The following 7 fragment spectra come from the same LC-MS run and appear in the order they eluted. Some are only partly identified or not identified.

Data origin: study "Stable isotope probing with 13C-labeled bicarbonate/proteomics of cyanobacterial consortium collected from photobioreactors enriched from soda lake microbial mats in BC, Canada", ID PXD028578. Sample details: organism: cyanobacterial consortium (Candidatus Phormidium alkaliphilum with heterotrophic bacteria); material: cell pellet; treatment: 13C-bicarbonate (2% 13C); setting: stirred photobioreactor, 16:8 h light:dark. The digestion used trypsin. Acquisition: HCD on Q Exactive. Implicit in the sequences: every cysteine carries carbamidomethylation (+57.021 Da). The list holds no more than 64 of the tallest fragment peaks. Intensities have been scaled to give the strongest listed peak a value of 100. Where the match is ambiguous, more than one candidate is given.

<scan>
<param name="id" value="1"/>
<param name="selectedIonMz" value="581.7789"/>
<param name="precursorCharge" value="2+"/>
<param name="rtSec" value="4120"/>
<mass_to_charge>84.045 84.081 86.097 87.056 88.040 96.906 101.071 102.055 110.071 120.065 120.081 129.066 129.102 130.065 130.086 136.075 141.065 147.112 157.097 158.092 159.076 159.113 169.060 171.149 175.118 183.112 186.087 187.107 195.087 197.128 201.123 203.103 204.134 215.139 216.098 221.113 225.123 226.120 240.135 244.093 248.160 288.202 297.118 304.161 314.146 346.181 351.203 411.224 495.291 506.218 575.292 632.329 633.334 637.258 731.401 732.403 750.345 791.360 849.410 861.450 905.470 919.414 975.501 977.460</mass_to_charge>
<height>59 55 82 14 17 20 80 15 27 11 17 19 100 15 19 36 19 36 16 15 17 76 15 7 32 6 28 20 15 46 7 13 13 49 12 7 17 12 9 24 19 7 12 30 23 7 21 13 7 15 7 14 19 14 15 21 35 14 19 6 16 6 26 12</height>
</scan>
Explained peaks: nothing assigned
Candidates: no confident match

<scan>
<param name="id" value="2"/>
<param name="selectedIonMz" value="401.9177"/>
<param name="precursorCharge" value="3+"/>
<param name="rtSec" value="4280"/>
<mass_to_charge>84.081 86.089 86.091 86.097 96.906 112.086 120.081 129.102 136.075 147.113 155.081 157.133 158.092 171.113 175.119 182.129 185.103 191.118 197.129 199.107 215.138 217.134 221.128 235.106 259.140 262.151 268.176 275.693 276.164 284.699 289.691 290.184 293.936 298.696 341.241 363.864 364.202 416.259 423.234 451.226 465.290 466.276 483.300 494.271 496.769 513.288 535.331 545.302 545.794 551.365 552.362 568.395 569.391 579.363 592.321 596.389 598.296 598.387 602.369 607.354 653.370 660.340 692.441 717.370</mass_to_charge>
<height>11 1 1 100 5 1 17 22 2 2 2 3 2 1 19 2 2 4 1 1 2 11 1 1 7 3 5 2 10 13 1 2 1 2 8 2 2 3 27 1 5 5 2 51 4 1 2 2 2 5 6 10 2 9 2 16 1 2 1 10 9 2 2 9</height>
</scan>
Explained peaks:
y1: 175.119
y2: 276.164
y3: 423.234
y4: 494.271
y5: 607.354
b4: 483.300
b5: 596.389
b5^2: 298.696
y1-NH3: 158.092
y2-NH3: 259.140
b2-NH3: 268.176
b4-H2O: 465.290
b4-NH3: 466.276
b5-NH3: 579.363
b5-H2O^2: 289.691
b5-NH3^2: 290.184
b6-NH3: 692.441
a5: 568.395
PT-CO internal: 171.113
TL-H2O internal: 197.129
PT internal: 199.107
TL internal: 215.138
imm(K-NH3): 84.081
imm(L/I): 86.097
imm(R-NH3): 112.086
imm(F): 120.081
Candidates:
1. KRPTLIAFTR selected as M+1 (secure, 99%)
Backbone bonds with an ion: 6 of 9
Order taken from the database: K1-T4

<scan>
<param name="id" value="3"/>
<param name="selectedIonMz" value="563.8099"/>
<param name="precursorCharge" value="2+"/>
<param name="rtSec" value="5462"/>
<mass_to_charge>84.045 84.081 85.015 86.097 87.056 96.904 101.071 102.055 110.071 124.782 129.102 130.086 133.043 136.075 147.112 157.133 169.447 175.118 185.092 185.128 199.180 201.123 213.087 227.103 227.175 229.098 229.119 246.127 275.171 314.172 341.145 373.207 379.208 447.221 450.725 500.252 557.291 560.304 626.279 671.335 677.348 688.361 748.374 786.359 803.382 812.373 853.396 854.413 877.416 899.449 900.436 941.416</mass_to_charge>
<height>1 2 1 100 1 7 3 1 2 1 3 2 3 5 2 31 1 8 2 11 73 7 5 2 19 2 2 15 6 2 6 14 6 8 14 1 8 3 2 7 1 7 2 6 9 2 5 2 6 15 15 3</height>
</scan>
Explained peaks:
y1: 147.112
y3: 373.207
y5: 557.291
y6: 671.335
y7: 786.359
y8: 899.449
b2: 227.175
y1-H2O: 129.102
y1-NH3: 130.086
a2: 199.180
PS internal: 185.092
LD-CO internal: 201.123
PE internal: 227.103
LD internal: 229.119
imm(E-H2O): 84.045
imm(K-NH3): 84.081
imm(L/I): 86.097
imm(N): 87.056
imm(E): 102.055
Candidates:
1. LILDNPSPEK selected as M+1 (secure, 99%)
Backbone bonds with an ion: 6 of 9
Order taken from the database: P6-S7, P8-E9

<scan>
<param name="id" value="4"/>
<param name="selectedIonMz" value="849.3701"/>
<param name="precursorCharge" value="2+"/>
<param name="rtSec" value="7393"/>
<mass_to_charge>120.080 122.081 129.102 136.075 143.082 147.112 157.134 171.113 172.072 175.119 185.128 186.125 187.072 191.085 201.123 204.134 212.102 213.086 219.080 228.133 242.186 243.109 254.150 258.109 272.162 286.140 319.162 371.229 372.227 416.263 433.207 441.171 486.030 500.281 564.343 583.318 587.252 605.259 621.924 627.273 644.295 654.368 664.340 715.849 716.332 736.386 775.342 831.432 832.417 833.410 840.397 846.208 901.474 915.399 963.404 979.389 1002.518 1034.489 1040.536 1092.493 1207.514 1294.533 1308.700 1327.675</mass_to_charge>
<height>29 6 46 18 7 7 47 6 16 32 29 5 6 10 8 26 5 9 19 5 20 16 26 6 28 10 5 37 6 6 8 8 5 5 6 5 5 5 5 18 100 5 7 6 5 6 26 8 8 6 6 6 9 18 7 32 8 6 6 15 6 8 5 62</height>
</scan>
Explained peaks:
y1: 147.112
y2: 204.134
y3: 319.162
y4: 433.207
y6: 644.295
y7: 775.342
y9: 979.389
y10: 1092.493
y11: 1207.514
y12: 1294.533
b2: 185.128
b3: 272.162
b6: 605.259
y1-H2O: 129.102
y2-H2O: 186.125
y6-NH3: 627.273
y9-CH4SO: 915.399
b3-H2O: 254.150
b6-H2O: 587.252
a2: 157.134
LG internal: 171.113
SM-CO internal: 191.085
IS internal: 201.123
PN internal: 212.102
SM internal: 219.080
DLG internal: 286.140
PNND internal: 441.171
Candidates:
1. AISMSDLGM(ox)MPNNDGK selected as M+1 (secure, 98%)
Backbone bonds with an ion: 12 of 15
Order taken from the database: A1-I2, G8-M9, P11-N12

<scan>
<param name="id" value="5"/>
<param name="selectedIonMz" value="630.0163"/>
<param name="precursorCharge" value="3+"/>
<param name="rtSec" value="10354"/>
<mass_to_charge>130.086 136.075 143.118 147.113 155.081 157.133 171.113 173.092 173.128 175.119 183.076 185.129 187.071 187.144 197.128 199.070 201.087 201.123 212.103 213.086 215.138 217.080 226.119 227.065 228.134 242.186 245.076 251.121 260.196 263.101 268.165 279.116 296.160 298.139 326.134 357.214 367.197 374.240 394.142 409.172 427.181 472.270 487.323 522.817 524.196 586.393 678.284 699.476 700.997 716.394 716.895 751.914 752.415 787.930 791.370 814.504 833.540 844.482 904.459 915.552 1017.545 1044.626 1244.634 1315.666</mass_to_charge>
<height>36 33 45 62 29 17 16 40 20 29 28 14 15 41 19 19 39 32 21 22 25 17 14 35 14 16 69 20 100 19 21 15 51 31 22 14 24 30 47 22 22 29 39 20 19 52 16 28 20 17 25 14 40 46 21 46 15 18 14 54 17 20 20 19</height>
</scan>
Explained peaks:
y1: 147.113
y2: 260.196
y12^2: 716.394
y13^2: 751.914
b2: 201.087
y1-NH3: 130.086
y2-H2O: 242.186
y3-H2O: 357.214
b2-H2O: 183.076
b3-H2O: 296.160
b4-H2O: 367.197
a2: 173.092
y12^2 M+1: 716.895
y13^2 M+1: 752.415
Candidates:
1. EALAATAILREEFPDLK selected as M+1 (probable, 90%)
Backbone bonds with an ion: 5 of 16
Order taken from the database: E1-A2, L3-A4, T6-D15

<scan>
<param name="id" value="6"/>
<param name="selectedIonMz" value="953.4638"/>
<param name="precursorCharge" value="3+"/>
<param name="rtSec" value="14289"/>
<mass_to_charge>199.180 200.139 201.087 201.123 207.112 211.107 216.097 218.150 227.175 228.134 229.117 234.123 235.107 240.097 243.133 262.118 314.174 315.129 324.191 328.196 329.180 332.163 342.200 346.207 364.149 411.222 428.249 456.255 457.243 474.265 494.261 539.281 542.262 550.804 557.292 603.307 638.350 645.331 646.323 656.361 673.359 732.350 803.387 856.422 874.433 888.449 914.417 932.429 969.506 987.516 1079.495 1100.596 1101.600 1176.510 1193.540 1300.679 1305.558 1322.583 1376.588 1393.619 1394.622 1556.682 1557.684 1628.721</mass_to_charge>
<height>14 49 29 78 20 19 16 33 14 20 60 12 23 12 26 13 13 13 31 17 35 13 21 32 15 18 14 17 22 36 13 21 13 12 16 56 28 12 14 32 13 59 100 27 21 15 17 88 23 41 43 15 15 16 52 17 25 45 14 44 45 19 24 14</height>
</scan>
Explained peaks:
y2: 218.150
y3: 346.207
y4: 474.265
y5: 603.307
y6: 732.350
y7: 803.387
y8: 932.429
y9: 1079.495
y10: 1193.540
y11: 1322.583
y12: 1393.619
y13: 1556.682
b2: 229.117
b3: 342.200
b5: 557.292
b6: 656.361
b8: 874.433
b9: 987.516
b10: 1100.596
b12: 1300.679
y2-H2O: 200.139
y3-H2O: 328.196
y3-NH3: 329.180
y4-H2O: 456.255
y4-NH3: 457.243
y8-H2O: 914.417
y10-NH3: 1176.510
y11-NH3: 1305.558
y12-NH3: 1376.588
b2-H2O: 211.107
b3-H2O: 324.191
b4-H2O: 411.222
b5-H2O: 539.281
b6-H2O: 638.350
b8-H2O: 856.422
b9-H2O: 969.506
a2: 201.123
LL-CO internal: 199.180
EA internal: 201.087
AY-CO internal: 207.112
SQ internal: 216.097
LL internal: 227.175
QV internal: 228.134
NF-CO internal: 234.123
AY internal: 235.107
LE internal: 243.133
NF internal: 262.118
AEN internal: 315.129
SML internal: 332.163
EAY internal: 364.149
VLSQ internal: 428.249
b10 M+1: 1101.600
y12 M+1: 1394.622
y13 M+1: 1557.684
Candidates:
1. EVLSQVSMLLEAYAENFEAEEQQAK selected as M+2 (secure, 99%)
Backbone bonds with an ion: 19 of 24
Order taken from the database: E1-V2, S4-Q5, S7-M8, E11-A12, A24-K25

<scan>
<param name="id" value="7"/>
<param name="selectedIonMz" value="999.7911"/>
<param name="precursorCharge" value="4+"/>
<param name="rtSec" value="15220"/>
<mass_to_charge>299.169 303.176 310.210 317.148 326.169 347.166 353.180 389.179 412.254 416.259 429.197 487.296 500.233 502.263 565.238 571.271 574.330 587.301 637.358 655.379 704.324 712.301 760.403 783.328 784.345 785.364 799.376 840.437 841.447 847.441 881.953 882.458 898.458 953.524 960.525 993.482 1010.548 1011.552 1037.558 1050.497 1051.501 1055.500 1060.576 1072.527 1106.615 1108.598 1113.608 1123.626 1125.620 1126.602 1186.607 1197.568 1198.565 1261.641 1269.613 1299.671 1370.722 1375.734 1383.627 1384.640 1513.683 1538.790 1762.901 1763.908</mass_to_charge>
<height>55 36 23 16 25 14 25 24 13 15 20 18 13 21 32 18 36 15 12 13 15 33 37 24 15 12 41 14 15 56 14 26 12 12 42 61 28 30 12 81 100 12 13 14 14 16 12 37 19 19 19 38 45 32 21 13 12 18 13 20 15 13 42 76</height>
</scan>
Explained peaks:
y3: 303.176
y4: 416.259
y5: 487.296
y6: 574.330
y7: 760.403
y8: 847.441
y9: 960.525
y12: 1261.641
y16: 1762.901
y16^2: 881.953
b8: 840.437
b9: 953.524
b10: 1010.548
b11: 1123.626
b6-NH3: 637.358
b11-NH3: 1106.615
b14-NH3: 1375.734
PIV internal: 310.210
LDP internal: 326.169
PQY internal: 389.179
EALD internal: 429.197
PTATE internal: 500.233
PQYI internal: 502.263
PTATEA internal: 571.271
PQYISD internal: 704.324
b8 M+1: 841.447
y16^2 M+1: 882.458
b10 M+1: 1011.552
y16 M+1: 1763.908
Candidates:
1. QLLADIADLGLPTATEALDPIVPQYISDVLSWSAIGAR selected as M+3 (probable, 90%)
Backbone bonds with an ion: 13 of 37
Order taken from the database: Q1-D8, P12-V22, P23-I26, S27-V29, G36-R38